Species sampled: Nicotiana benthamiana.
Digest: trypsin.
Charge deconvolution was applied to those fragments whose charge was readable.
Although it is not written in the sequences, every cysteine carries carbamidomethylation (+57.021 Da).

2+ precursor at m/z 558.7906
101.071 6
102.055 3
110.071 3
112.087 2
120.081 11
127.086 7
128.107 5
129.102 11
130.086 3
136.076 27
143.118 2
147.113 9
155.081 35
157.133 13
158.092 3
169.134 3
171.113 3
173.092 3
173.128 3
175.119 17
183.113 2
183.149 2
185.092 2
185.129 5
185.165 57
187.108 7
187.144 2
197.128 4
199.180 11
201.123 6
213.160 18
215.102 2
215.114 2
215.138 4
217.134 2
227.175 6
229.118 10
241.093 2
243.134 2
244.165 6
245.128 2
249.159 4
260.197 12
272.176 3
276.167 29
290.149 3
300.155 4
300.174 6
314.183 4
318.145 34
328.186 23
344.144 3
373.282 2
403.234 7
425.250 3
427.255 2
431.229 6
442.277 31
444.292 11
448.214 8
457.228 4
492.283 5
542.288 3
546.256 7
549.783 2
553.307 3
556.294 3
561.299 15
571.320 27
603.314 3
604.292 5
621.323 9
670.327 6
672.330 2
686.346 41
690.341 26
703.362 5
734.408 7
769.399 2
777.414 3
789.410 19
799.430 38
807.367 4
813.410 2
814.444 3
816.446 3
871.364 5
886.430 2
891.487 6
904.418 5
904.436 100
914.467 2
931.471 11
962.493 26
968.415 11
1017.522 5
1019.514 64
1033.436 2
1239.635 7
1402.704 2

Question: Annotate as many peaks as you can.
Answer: 175.119 = y(1) +R | 442.277 = y(4) +PGL | 571.320 = y(5) +E | 686.346 = y(6) +D | 799.430 = y(7) +L | 962.493 = y(8) +Y | 1019.514 = y(9) +G | 155.081 = b(2) +PG | 318.145 = b(3) +Y | 431.229 = b(4) +L | 546.256 = b(5) +D | 158.092 = y(1)-NH3 | 425.250 = y(4)-NH3 | 553.307 = y(5)-H2O | 127.086 = a(2) | 290.149 = a(3) | 403.234 = a(4) | 549.783 = p-H2O++ | 102.055 = immonium E | 112.087 = immonium R-NH3 | 136.076 = immonium Y

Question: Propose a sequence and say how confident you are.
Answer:
1) PGYLDEPGLR | 90%

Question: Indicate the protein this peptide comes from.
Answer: THO complex subunit 2 (LOC104212507, A0A1U7UVN6, Nicotiana sylvestris), residues 1815 to 1824 (other genes whose proteins hold it: 2).

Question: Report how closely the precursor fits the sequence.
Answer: We calculate m/z 558.7878, so the error is +4.9 ppm.